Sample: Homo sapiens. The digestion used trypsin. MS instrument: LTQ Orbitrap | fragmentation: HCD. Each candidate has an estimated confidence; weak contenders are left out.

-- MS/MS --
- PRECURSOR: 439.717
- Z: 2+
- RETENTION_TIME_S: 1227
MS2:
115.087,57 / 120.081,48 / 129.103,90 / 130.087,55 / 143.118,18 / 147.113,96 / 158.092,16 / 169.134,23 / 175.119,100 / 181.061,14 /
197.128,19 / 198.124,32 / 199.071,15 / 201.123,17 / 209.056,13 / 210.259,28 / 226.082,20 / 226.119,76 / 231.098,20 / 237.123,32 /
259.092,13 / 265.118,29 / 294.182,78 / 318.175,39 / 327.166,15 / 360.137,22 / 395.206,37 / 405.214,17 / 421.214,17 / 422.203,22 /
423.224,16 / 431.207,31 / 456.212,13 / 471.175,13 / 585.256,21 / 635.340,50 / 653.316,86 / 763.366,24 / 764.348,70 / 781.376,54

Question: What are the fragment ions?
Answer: 147.113 y1, 294.182 y2, 423.224 y3, 653.316 y5, 781.376 y6, 226.119 b2, 327.166 b3, 456.212 b4, 585.256 b5, 129.103 y1-H2O, 130.087 y1-NH3, 405.214 y3-H2O, 763.366 y6-H2O, 764.348 y6-NH3, 198.124 a2, 431.207 prec-NH3++, 231.098 internal TE, 259.092 internal EE, 120.081 imm(F)

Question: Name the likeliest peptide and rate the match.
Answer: {"PQTEEFK": "firm"}